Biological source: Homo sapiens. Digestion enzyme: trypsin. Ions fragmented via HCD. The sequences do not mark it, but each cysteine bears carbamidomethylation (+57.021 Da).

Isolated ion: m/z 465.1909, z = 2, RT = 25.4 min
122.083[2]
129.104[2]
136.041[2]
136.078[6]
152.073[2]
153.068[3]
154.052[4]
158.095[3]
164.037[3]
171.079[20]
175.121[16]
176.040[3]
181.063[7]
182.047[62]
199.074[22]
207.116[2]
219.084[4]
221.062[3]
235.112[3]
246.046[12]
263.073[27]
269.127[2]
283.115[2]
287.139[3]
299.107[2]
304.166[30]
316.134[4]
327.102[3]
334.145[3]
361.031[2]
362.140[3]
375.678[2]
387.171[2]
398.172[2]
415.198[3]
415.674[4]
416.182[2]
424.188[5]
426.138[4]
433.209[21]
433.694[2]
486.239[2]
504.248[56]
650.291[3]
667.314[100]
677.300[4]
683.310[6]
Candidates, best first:
* DM[Oxidation]YAEER (prob. 99%)
Chemical formula: C37H56N10O16S; Theoretical neutral mass: 928.3596 Da; Intensity explained: 64%; Backbone bonds with an ion: 5 of 6; Precursor neutral mass: 928.367 Da; Order not fixed by the main ion series: D1-M2
Fragment matches:
y(1): 175.121
y(2): 304.166
y(3): 433.209
y(4): 504.248
y(5): 667.314
b(2): 263.073
b(3): 426.138
y(1)-NH3: 158.095
y(2)-NH3: 287.139
y(3)-H2O: 415.198
y(3)-NH3: 416.182
y(4)-H2O: 486.239
y(5)-NH3: 650.291
b(2)-CH4SO: 199.074
b(3)-CH4SO: 362.140
int YA-CO: 207.116
int YA: 235.112
immonium Y: 136.078